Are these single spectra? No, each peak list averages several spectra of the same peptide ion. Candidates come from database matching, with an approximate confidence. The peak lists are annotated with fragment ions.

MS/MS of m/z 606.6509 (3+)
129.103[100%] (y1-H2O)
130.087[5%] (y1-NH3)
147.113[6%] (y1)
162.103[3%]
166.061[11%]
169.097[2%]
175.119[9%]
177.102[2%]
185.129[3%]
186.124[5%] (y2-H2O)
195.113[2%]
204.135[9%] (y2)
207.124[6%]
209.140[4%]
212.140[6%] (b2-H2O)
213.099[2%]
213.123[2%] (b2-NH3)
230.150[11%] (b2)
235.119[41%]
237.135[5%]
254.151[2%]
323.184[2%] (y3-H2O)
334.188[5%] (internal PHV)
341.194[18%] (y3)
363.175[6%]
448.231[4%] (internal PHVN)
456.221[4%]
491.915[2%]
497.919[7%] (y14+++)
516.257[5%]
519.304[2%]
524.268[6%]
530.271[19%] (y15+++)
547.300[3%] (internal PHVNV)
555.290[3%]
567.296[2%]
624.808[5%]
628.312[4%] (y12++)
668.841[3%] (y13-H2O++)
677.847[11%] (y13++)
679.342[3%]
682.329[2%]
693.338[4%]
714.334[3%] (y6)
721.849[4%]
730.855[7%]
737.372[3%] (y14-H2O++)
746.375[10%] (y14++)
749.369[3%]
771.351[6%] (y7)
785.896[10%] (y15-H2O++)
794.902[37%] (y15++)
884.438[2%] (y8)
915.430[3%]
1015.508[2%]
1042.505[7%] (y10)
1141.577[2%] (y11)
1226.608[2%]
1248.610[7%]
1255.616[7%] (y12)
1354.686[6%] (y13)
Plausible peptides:
  TKPHVNVGTIGHVDHGK + a sodium ion in place of a proton (+21.982 Da) (site open) - high

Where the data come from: Source species: Escherichia coli. Fragmentation method: HCD.